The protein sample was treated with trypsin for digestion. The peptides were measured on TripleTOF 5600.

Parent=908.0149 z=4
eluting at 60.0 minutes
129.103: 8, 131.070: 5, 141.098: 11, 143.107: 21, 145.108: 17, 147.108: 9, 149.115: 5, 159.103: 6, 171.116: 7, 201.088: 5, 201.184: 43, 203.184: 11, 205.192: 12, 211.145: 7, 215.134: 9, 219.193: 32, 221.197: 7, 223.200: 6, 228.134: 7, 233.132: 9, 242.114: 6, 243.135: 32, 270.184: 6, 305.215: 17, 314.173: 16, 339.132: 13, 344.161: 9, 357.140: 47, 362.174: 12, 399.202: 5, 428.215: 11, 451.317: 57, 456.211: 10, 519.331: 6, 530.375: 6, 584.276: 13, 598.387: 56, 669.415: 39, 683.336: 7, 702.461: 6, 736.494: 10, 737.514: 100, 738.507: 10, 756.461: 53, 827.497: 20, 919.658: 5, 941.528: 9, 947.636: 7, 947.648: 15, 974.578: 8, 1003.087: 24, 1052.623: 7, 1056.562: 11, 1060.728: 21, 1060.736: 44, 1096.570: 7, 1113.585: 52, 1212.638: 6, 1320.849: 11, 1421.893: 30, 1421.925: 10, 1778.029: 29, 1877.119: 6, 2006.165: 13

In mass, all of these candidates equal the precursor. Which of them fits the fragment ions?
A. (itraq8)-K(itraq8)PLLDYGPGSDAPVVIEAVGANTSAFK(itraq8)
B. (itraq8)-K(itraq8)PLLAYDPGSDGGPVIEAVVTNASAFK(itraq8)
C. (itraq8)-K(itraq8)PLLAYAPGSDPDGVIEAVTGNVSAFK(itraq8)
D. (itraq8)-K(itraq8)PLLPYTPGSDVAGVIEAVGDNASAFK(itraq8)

(itraq8)-K(itraq8)PLLPYTPGSDVAGVIEAVGDNASAFK(itraq8), choice D.

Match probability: 99%
Fragment annotation:
internal-EA 201.088
internal-PL 211.145
internal-VAG 228.134
internal-PGS 242.114
internal-IE 243.135
internal-GVI 270.184
tag ion 305.215
internal-IEA 314.173
internal-PYT-H2O 344.161
internal-PGSD 357.140
internal-PYT 362.174
y1 451.317
internal-PGSDV 456.211
y2 598.387
y3 669.415
b7-H2O^2+ 702.461
b1 737.514
y4 756.461
y5 827.497
a3 919.658
y6 941.528
b3 947.648
b13^2+ 974.578
b14^2+ 1003.087
b15^2+ 1052.623
y7 1056.562
b4 1060.736
y8-NH3 1096.570
y8 1113.585
y9 1212.638
b6 1320.849
b7 1421.893
b11 1778.029
b12 1877.119